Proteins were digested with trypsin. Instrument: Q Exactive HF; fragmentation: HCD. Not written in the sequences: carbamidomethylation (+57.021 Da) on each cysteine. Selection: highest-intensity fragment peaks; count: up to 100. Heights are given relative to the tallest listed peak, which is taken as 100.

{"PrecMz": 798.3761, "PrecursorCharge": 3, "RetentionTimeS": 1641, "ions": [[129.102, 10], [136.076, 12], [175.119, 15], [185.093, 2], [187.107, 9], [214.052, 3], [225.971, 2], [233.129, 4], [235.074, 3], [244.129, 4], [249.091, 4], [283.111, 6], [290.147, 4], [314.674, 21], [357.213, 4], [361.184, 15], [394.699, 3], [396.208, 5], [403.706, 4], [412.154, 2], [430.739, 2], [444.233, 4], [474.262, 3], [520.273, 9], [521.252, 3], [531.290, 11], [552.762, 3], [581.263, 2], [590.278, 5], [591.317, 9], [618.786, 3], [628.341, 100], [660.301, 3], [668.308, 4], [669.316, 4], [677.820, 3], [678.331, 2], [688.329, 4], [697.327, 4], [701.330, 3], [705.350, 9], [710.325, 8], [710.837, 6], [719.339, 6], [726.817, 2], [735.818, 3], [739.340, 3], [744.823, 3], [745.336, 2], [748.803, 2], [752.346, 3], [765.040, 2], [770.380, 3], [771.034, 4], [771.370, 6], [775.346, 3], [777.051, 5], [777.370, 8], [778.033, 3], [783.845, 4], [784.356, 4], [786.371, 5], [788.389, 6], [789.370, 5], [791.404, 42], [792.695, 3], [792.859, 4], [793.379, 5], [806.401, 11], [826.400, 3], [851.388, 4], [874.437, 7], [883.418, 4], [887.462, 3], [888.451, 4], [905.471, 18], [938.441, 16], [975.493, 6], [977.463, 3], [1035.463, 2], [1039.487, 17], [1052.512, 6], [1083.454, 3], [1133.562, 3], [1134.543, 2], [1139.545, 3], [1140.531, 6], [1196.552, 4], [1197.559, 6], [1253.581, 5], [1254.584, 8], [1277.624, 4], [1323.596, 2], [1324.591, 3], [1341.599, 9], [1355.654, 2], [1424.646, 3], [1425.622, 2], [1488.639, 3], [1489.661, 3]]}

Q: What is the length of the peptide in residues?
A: 22 residues long.

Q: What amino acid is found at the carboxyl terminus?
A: Arginine [R].

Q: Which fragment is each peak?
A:
ion	m/z
y(1) +R	175.119
y(2) +D	290.147
y(3) +A	361.184
y(4) +I	474.262
y(5) +G	531.290
y(6) +P	628.341
y(6)^2+	314.674
y(7) +Y	791.404
y(7)^2+	396.208
y(8) +M(+15.99)	938.441
y(9) +T	1039.487
y(10) +T	1140.531
y(11) +G	1197.559
y(12) +G	1254.584
y(13) +S	1341.599
y(14) +M(+15.99)	1488.639
y(14)^2+	744.823
b(2) +KD	244.129
b(3) +L	357.213
b(4) +Y	520.273
b(5) +A	591.317
b(6) +N	705.350
b(7) +T	806.401
b(7)^2+	403.706
b(8) +V	905.471
b(9) +M(+15.99)	1052.512
b(10) +S	1139.545
b(11) +G	1196.552
b(12) +G	1253.581
b(13)^2+ +T	677.820
y(8)-CH4SO	874.437
y(9)-CH4SO	975.493
y(11)-CH4SO	1133.562
y(13)-H2O	1323.596
y(13)-NH3	1324.591
y(14)-CH4SO	1424.646
y(14)-H2O^2+	735.818
b(6)-NH3	688.329
b(7)-H2O	788.389
b(7)-NH3	789.370
b(7)-H2O^2+	394.699
b(8)-H2O	887.462
b(8)-NH3	888.451
b(8)-H2O^2+	444.233
b(9)-NH3	1035.463
b(11)-NH3^2+	590.278
b(12)-NH3^2+	618.786
b(13)-NH3^2+	669.316
b(14)-H2O^2+	719.339
b(15)-H2O^2+	792.859
prec-NH3^3+	792.695
internal-M(+15.99)S	235.074
internal-TM(+15.99)	249.091
internal-TM(+15.99)Y	412.154
imm(Y)	136.076

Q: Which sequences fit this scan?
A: KDLYANTVM(+15.99)SGGTTM(+15.99)YPGIADR
Reliability: high

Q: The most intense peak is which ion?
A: m/z: 628.341 | Ion: y(6) | Description: the last 6 residues (PGIADR), charge 1+

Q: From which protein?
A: EGF-like domain-containing protein (F2P81_010013, A0A6A4SWR2), residues 580 to 601 (not unique: other genes encoding it, 2).

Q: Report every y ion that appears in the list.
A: y1, y2, y3, y4, y5, y6, y7, y8, y9, y10, y11, y12, y13 and y14.